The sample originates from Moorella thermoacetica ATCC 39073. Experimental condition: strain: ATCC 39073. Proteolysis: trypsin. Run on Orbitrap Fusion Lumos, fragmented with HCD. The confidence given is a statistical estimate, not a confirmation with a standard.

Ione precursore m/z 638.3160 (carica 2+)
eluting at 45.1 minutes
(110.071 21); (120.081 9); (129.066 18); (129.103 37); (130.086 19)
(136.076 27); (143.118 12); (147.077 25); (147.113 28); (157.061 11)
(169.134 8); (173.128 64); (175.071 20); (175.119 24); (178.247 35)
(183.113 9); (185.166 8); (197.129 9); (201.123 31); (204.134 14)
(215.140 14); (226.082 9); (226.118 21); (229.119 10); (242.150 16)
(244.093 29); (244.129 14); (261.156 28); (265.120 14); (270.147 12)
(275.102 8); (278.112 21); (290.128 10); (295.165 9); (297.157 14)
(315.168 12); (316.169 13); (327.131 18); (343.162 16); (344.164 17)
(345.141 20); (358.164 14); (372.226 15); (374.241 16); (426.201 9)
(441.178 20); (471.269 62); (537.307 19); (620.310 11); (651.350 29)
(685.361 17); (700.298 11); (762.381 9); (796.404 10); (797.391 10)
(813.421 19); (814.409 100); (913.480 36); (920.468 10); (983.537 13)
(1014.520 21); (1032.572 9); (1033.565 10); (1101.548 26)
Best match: SSSTVYNYLNK
ID confidence: 0.99
Next best: none close
PTMs: none
Elemental formula: C56H86N14O20
Precursor mass error: +2.5 ppm
Explained intensity: 43%
Precursor neutral mass: 1274.617 Da
Peak assignments:
y1-H2O: 129.103
y1-NH3: 130.086
immonium Y: 136.076
a2: 147.077
y1: 147.113
b2-H2O: 157.061
b2: 175.071
b3-H2O: 244.093
y2-NH3: 244.129
y2: 261.156
b4-H2O: 345.141
y3: 374.241
internal-YNY: 441.178
y4: 537.307
y5: 651.350
y6-NH3: 797.391
y6: 814.409
y7: 913.480
y8: 1014.520
y9: 1101.548